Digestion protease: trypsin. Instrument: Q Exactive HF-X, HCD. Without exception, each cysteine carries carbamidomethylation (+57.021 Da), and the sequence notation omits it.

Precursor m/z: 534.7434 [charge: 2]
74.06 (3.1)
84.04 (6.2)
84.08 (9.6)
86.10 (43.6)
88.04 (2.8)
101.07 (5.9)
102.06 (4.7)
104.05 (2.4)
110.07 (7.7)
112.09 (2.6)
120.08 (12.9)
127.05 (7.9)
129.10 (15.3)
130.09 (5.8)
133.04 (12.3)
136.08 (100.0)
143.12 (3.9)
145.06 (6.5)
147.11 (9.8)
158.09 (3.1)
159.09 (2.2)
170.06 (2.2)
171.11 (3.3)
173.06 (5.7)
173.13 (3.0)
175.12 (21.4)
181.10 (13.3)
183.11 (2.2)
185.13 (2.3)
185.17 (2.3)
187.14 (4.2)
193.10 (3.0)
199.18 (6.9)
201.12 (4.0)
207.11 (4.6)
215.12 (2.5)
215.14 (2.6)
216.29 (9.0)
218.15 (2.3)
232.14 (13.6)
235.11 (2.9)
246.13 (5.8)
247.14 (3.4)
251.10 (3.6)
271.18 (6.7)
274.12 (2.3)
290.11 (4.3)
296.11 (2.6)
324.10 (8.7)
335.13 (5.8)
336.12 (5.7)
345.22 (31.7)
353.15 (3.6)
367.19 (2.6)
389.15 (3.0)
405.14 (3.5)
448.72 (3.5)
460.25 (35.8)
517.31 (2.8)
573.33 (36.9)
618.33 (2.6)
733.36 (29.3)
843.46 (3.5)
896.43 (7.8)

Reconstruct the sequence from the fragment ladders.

The precursor appears at m/z 534.7434 with charge 2+; its neutral mass is 1067.472 Da.

y ions: C-terminus first, starting mass water plus a proton (19.018):
y1 175.12: +156.10 = R
y2 232.14: +57.02 = G
y3 345.22: +113.08 = L/I
y4 460.25: +115.03 = D
y5 573.33: +113.08 = L/I
y6 733.36: +160.03 = C(+57.02)
y7 896.43: +163.07 = Y
Remaining mass between the last y ion and MH+: 172.05 = possibly D + G (order not shown)

b-ion ladder, read starting at the N-terminus, from a single proton (1.007):
b2 173.06: +172.05 = possibly D + G (order not shown)
b3 336.12: +163.06 = Y

Partial sequence: [gap 172.05]YCLDLGR. Each L may be isoleucine.

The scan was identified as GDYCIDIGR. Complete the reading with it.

- GD: calculated 172.048, observed 172.05
Its calculated mass is 1067.471 Da, and the precursor gives 1067.472.

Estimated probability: 0.99
Fragment annotation: 86.10 is immonium L/I, 88.04 is immonium D, 112.09 is immonium R-NH3, 133.04 is immonium C(cam), 136.08 is immonium Y, 143.12 is internal IG-CO, 145.06 is a_2, 158.09 is y_1-NH3, 171.11 is internal IG, 173.06 is b_2, 175.12 is y_1, 215.12 is y_2-NH3, 232.14 is y_2, 246.13 is internal CI-CO, 274.12 is internal CI, 296.11 is internal YC-CO, 324.10 is internal YC, 336.12 is b_3, 345.22 is y_3, 367.19 is y_6++, 389.15 is internal CID, 448.72 is y_7++, 460.25 is y_4, 573.33 is y_5, 733.36 is y_6, 896.43 is y_7